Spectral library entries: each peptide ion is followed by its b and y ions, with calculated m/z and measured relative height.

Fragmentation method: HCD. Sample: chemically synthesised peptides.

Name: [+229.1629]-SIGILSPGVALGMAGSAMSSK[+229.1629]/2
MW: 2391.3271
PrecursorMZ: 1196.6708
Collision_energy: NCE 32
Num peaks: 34
317.202 24 b1
376.276 58 y1
430.286 21 b2
463.308 18 y2
487.308 46 b3
550.340 23 y3
600.392 82 b4
681.380 16 y4
713.476 82 b5
752.417 12 y5
796.921 9 y15^2
800.508 100 b6
839.449 9 y6
840.437 4 y16^2
896.471 35 y7
953.521 3 y18^2
954.582 16 b8
967.508 31 y8
1053.651 24 b9
1098.548 14 y9
1124.688 20 b10
1155.570 48 y10
1237.772 14 b11
1268.654 25 y11
1294.793 7 b12
1339.691 35 y12
1425.834 7 b13
1438.760 8 y13
1495.781 10 y14
1496.871 7 b14
1592.834 72 y15
1679.866 27 y16
1792.950 13 y17
1963.055 6 y19

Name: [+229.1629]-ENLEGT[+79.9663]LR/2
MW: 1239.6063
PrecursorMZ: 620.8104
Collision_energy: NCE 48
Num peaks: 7
175.119 100 y1
288.203 35 y2
359.213 45 b1
473.256 86 b2
586.340 37 b3
715.382 24 b4
772.404 11 b5

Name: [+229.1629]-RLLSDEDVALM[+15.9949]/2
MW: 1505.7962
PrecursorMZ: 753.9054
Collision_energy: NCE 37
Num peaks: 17
166.053 31 y1
279.137 12 y2
350.174 1 y3
386.271 3 b1
407.753 16 b5^2
472.274 3 b6^2
499.355 1 b2
529.788 100 b7^2
579.322 21 b8^2
612.439 1 b3
614.840 23 b9^2
671.382 2 b10^2
814.498 11 b5
943.541 2 b6
1058.568 33 b7
1157.636 7 b8
1228.673 9 b9

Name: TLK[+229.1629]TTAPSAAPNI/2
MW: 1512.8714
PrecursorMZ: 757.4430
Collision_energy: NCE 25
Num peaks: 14
246.145 4 y2
343.198 100 y3
414.235 8 y4
550.829 2 b9^2
572.397 1 b3
586.348 8 b10^2
634.874 3 b11^2
669.357 12 y7
691.896 3 b12^2
774.492 3 b5
845.529 19 b6
1029.614 2 b8
1100.651 8 b9
1171.688 53 b10

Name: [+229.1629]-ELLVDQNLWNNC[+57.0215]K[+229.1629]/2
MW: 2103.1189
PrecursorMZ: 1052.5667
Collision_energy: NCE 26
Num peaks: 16
359.213 50 b1
376.276 25 y1
472.297 50 b2
536.306 25 y2
585.381 62 b3
650.349 25 y3
684.449 50 b4
764.392 38 y4
799.476 100 b5
927.535 12 b6
950.472 38 y5
1041.578 12 b7
1063.556 12 y6
1154.662 25 b8
1305.657 25 y8
1420.684 12 y9

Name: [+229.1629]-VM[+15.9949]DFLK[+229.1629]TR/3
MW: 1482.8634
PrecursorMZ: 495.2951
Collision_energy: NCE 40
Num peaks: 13
175.119 46 y1
276.167 7 y2
317.216 3 y3^2
329.239 20 b1
373.758 5 y4^2
447.292 100 y5^2
476.274 3 b2
504.806 7 y6^2
591.301 12 b3
604.859 2 b6^2
746.509 2 y4
893.577 3 y5
1008.604 2 y6

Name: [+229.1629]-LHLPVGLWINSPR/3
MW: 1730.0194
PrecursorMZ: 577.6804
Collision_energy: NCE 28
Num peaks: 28
175.119 1 y1
240.660 7 b2^2
272.172 9 y2
297.202 27 b3^2
343.254 6 b1
345.729 27 b4^2
359.204 8 y3
386.709 8 y6^2
395.263 29 b5^2
423.774 52 b6^2
443.251 2 y7^2
473.247 40 y4
480.313 92 b2
569.822 35 y10^2
573.355 13 b8^2
586.331 52 y5
593.397 100 b3
626.364 3 y11^2
629.897 4 b9^2
686.919 1 b10^2
772.410 48 y6
789.518 4 b5
846.540 9 b6
885.494 8 y7
942.516 40 y8
959.624 11 b7
1041.584 7 y9
1138.637 8 y10

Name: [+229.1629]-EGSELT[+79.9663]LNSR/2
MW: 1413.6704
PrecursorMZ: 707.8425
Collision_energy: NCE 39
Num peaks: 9
175.119 100 y1
262.151 21 y2
359.213 40 b1
376.194 12 y3
416.234 16 b2
489.278 34 y4
503.266 20 b3
632.309 74 b4
745.393 21 b5

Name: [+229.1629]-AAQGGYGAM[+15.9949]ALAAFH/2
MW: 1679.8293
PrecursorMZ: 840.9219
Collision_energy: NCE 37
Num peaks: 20
156.077 100 y1
301.207 10 b1
303.145 31 y2
372.244 11 b2
374.182 11 y3
445.219 8 y4
500.303 12 b3
557.324 7 b4
558.303 3 y5
614.346 16 b5
629.341 1 y6
777.409 17 b6
834.431 19 b7
905.468 28 b8
1052.503 5 b9
1123.540 7 b10
1124.519 3 y11
1236.624 3 b11
1307.661 2 b12
1378.699 1 b13

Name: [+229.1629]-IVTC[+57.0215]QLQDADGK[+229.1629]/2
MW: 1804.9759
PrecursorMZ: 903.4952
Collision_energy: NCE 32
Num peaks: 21
343.254 68 b1
376.276 56 y1
433.297 100 y2
442.323 41 b2
543.370 23 b3
548.324 13 y3
619.361 51 y4
703.401 14 b4
734.388 18 y5
831.460 25 b5
862.447 25 y6
944.544 19 b6
975.531 19 y7
1072.602 16 b7
1103.589 6 y8
1187.629 28 b8
1263.620 13 y9
1364.668 23 y10
1373.693 35 b10
1430.715 9 b11
1463.736 32 y11

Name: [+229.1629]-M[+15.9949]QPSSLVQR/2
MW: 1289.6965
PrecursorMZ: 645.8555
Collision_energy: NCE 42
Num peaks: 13
175.119 100 y1
303.178 13 y2
377.206 13 b1
393.727 2 y7^2
402.246 10 y3
505.264 15 b2
515.330 10 y4
602.362 15 y5
689.394 10 y6
776.381 11 b5
786.447 68 y7
889.465 7 b6
914.505 20 y8

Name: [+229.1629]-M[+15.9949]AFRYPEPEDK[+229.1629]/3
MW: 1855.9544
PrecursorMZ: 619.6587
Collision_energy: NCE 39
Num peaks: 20
359.203 38 y4^2
376.210 13 b4^2
376.276 100 y1
377.206 6 b1
423.724 1 y5^2
448.243 7 b2
457.741 1 b5^2
472.250 3 y6^2
491.303 32 y2
553.782 3 y7^2
570.789 6 b7^2
595.311 3 b3
620.345 35 y3
631.833 3 y8^2
705.367 8 y9^2
717.398 89 y4
740.885 34 y10^2
846.441 6 y5
943.493 18 y6
1106.557 5 y7